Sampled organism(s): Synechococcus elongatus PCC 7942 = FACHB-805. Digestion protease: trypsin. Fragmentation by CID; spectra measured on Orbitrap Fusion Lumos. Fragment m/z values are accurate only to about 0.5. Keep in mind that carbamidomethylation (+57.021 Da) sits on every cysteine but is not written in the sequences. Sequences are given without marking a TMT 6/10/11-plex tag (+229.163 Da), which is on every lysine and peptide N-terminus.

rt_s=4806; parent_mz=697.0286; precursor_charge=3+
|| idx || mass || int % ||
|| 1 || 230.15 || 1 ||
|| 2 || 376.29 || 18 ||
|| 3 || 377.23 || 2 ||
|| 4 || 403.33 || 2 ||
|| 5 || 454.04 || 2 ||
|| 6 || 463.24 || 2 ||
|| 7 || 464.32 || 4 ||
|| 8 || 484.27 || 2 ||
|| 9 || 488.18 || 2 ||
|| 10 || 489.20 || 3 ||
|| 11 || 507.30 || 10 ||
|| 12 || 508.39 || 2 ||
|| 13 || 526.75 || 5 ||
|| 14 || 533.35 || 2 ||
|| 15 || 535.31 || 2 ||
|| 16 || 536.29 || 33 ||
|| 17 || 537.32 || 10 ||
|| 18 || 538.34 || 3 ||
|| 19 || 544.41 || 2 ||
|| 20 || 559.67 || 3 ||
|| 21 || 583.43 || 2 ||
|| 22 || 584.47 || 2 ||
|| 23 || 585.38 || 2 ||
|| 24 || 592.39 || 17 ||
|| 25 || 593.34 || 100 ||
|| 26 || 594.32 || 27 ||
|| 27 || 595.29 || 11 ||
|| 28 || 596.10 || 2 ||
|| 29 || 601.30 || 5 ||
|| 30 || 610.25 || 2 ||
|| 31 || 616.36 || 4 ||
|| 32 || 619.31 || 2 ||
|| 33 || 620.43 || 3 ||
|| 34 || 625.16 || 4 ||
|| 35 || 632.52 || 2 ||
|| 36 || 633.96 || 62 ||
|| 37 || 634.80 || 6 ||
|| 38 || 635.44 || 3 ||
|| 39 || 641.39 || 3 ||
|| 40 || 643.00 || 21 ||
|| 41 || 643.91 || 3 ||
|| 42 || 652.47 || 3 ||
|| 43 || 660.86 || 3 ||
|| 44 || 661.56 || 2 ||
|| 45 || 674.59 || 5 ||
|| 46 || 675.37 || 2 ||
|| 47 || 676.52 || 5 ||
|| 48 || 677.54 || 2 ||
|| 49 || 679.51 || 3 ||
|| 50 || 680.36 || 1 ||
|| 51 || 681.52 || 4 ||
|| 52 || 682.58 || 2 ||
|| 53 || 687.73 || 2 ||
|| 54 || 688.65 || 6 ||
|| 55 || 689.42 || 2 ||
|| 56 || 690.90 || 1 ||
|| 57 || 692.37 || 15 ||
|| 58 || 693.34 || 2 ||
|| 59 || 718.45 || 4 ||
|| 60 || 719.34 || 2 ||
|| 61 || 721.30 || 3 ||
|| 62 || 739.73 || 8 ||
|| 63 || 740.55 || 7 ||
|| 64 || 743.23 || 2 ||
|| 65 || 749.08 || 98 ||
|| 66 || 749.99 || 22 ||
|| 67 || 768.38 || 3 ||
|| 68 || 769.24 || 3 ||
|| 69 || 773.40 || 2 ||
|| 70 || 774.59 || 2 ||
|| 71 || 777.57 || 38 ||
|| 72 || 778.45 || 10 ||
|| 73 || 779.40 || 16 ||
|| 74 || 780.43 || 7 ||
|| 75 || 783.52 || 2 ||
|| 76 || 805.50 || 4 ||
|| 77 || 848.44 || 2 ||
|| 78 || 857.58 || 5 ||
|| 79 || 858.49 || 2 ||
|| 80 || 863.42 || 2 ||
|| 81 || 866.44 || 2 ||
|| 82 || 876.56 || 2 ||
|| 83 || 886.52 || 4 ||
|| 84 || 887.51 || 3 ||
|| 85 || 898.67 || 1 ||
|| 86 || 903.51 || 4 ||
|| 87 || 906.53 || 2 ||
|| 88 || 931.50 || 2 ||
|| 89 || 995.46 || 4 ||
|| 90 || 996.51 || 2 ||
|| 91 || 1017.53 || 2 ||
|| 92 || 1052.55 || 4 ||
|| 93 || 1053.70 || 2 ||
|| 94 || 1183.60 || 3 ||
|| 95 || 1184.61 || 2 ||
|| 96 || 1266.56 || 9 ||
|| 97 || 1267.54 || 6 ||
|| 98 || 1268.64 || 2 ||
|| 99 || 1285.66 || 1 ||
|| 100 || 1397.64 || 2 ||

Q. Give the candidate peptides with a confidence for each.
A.
- TGDLYSEGMTLVGCK (confident, 99%)

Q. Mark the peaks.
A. y1 at 376.29; y1 M+1 at 377.23; b7-H2O 2+ at 489.20; b8 2+ at 526.75; y2 at 536.29; y2 M+1 at 537.32; b9 2+ at 592.39; y3 at 593.34; y3 M+1 at 594.32; b4 at 616.36; b10-H2O 2+ at 633.96; b10 2+ at 643.00; y4 at 692.37; y4 M+1 at 693.34; b12 2+ at 749.08; b13-H2O 2+ at 768.38; b13 2+ at 777.57; b5 at 779.40; b5 M+1 at 780.43; y5 at 805.50; b14 2+ at 857.58; b7 at 995.46; b7 M+1 at 996.51; b8 at 1052.55; b8 M+1 at 1053.70; b9 at 1183.60; b9 M+1 at 1184.61; b10-H2O at 1266.56; b10-H2O M+1 at 1267.54; b11 at 1397.64

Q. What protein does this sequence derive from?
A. 3-isopropylmalate dehydrogenase (leuB, Q31N34), residues 335 to 349.

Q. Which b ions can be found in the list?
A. b4, b5, b7, b8, b9, b10, b11, b12, b13 and b14.